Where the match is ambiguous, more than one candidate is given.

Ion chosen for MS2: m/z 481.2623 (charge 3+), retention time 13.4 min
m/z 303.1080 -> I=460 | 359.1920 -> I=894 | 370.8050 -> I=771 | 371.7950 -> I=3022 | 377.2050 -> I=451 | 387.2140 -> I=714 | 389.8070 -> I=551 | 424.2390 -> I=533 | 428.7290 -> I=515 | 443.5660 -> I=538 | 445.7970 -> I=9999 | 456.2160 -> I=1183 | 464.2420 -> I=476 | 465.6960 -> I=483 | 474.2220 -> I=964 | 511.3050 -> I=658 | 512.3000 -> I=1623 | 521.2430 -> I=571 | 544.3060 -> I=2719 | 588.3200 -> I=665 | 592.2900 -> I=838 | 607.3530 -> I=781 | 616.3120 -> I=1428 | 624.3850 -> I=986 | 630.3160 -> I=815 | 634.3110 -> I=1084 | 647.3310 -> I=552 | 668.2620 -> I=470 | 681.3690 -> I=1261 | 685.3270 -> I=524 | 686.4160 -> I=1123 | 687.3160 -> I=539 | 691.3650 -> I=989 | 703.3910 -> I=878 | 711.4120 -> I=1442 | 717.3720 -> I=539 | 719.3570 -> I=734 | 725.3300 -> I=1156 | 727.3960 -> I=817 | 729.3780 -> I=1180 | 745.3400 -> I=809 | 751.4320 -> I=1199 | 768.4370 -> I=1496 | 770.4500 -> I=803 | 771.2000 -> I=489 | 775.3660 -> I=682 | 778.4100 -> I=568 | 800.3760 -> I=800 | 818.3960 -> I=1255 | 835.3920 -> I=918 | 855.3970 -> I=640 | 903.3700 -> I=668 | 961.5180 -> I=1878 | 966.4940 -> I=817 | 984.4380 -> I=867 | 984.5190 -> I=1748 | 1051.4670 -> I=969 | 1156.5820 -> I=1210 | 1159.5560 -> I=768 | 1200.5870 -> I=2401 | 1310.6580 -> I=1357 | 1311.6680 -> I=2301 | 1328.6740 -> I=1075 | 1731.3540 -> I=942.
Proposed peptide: LKSEESGSLNHLK
Reliability: 0.99
PTMs: none
Calculated mass: 1440.7573 Da
Share of listed intensity explained: 27%
Bond coverage: 7 of 12
Taxon: Flavobacterium johnsoniae
Neutral mass: 1440.765 Da
Annotation: 443.5660 -> y12³⁺, 474.2220 -> int. KSEE, 511.3050 -> y4, 592.2900 -> y11-NH3²⁺, 607.3530 -> y5-NH3, 624.3850 -> y5, 711.4120 -> y6, 768.4370 -> y7, 800.3760 -> b8-H2O, 818.3960 -> b8, 966.4940 -> y9-H2O, 984.5190 -> y9, 1200.5870 -> y11, 1310.6580 -> y12-H2O, 1311.6680 -> y12-NH3, 1328.6740 -> y12

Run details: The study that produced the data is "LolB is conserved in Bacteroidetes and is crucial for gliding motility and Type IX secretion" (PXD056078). Biological source: Flavobacterium johnsoniae. enzyme=trypsin. Instrument: timsTOF Pro.